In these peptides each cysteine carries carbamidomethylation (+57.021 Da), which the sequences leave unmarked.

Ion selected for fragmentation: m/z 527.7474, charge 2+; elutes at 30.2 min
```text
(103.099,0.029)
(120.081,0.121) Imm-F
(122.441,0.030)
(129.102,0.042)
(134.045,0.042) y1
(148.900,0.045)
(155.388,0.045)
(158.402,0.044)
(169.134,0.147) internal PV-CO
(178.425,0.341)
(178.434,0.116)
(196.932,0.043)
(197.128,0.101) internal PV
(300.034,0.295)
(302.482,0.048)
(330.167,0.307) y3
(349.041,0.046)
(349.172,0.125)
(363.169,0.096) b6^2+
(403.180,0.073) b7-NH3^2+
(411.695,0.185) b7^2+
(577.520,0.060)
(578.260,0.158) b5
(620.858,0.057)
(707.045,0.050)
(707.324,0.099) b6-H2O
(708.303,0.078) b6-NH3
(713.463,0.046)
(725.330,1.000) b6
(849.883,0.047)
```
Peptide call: KM[Oxidation]TSNFPVD [almost certain]
Elemental formula: C45H71N11O16S
Matched intensity: 61%
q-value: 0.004
Protein match: Apolipoprotein B-100 (APOB, P04114)
Taxon: Homo sapiens
Measured neutral mass: 1053.480 Da
Cleavage: one end was not made by the enzyme

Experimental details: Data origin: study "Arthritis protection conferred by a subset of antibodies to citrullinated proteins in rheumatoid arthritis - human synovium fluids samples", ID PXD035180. The specimen is from Homo sapiens. Experimental condition: material: synovial fluid, immunoprecipitated; clinical group: rheumatoid arthritis. The digesting enzyme was trypsin. Fragmentation: HCD; instrument: Orbitrap Fusion Lumos.